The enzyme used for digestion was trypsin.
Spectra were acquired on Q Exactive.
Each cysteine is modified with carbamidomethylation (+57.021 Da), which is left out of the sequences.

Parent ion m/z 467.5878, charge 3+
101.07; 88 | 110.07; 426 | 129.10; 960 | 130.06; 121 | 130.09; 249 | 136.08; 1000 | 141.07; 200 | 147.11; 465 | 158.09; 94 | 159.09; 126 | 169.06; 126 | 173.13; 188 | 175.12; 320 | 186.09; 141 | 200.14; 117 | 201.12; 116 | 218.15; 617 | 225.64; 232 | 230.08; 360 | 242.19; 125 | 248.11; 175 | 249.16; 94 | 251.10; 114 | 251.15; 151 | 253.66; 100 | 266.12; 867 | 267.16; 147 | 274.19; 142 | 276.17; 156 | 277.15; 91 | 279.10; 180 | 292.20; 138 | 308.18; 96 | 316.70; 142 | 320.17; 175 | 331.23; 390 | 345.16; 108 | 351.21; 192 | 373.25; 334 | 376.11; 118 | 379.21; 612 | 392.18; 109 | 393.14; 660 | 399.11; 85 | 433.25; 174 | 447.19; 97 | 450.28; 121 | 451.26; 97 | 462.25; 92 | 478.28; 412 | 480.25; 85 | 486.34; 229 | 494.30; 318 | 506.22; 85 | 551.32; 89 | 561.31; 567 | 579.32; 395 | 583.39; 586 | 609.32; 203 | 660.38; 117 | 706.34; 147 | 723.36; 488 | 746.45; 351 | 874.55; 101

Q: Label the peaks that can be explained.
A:
  136.08 immonium Y
  129.10 y1-H2O
  266.12 b3
  393.14 int. NDY
  218.15 y2
  379.21 b4
  561.31 b6-H2O
  723.36 y6
  147.11 y1
  110.07 immonium H
  478.28 b5
  579.32 b6
  331.23 y3
  230.08 int. ND
  494.30 y4
  130.09 y1-NH3
  609.32 y5
  351.21 a4
  279.10 int. DY
  248.11 b3-H2O
  251.15 int. HL
  706.34 y6-NH3
  450.28 a5
  660.38 b7-H2O
  200.14 y2-H2O
  201.12 y2-NH3
  251.10 int. DY-CO
  392.18 int. DYL
  451.26 int. HLVT
  249.16 int. YL-CO
  462.25 y8++
  277.15 int. YL
  551.32 a6
  101.07 a2
  506.22 int. NDYL

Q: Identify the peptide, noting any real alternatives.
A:
* GAHLVTVNDYLAK, probability 99%
Probable co-eluting peptide: ANDDLKYPLVVR (3+, m/z 468.26): y1 175.12, b2 186.09, y2 274.19, y3 373.25, y4 486.34, y5 583.39, y6 746.45, y7 874.55